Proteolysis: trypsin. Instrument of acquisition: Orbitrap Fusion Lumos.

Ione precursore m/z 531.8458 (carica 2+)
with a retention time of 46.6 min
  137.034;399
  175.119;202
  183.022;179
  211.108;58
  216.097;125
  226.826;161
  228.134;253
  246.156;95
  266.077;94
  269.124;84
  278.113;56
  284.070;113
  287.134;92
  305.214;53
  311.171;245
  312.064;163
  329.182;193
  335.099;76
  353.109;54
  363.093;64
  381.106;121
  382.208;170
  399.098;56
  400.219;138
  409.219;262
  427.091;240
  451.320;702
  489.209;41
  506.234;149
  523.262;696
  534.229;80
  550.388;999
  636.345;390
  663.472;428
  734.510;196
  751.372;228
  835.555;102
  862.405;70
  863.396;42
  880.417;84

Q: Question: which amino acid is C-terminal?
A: K = lysine.

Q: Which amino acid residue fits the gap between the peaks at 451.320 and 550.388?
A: Delta = 99.068; match: valine (V) (residue mass 99.068).

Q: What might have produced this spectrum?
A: INTAIVK(tmtpro)
Posterior probability: 0.99

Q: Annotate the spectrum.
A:
  550.388 y2
  451.320 y1
  663.472 y3
  228.134 b2
  311.171 b3-H2O
  734.510 y4
  329.182 b3
  382.208 b4-H2O
  400.219 b4
  216.097 internal-NT
  835.555 y5
  287.134 internal-NTA
  269.124 internal-NTA-H2O
  211.108 b2-NH3
  305.214 cleaved tag

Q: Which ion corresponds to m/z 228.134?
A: Ion b2 is the peak at m/z 228.134: the first 2 residues (IN), charge 1+.

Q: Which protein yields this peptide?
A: Large ribosomal subunit protein uL29 (rpmC, Q6MJ22), residues 53 to 59.